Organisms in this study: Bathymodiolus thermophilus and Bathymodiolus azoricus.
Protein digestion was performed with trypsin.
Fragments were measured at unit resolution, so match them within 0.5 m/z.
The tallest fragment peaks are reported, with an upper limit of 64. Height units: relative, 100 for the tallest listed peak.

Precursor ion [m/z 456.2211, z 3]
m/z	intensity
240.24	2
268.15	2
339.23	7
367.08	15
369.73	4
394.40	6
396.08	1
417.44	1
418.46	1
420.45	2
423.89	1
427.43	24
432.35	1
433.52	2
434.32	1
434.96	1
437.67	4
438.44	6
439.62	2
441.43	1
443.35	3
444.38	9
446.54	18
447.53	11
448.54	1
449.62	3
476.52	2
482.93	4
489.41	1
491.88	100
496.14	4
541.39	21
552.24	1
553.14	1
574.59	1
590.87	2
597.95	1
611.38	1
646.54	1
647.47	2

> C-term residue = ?
Lysine (K).

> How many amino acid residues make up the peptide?
12 residues.

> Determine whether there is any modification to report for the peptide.
No modification to report.

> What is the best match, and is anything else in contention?
EGVVEDFSNKDK 99%

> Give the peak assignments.
| m/z | ion |
|---|---|
| 268.15 | b3-18 |
| 367.08 | b4-18 |
| 369.73 | y6^2 |
| 394.40 | y10^3 |
| 427.43 | y7^2 |
| 491.88 | y8^2 |
| 496.14 | b5-18 |
| 541.39 | y9^2 |
| 590.87 | y10^2 |

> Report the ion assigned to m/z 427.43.
At m/z 427.43: y7^2, corresponding to the last 7 residues (DFSNKDK), charge 2+.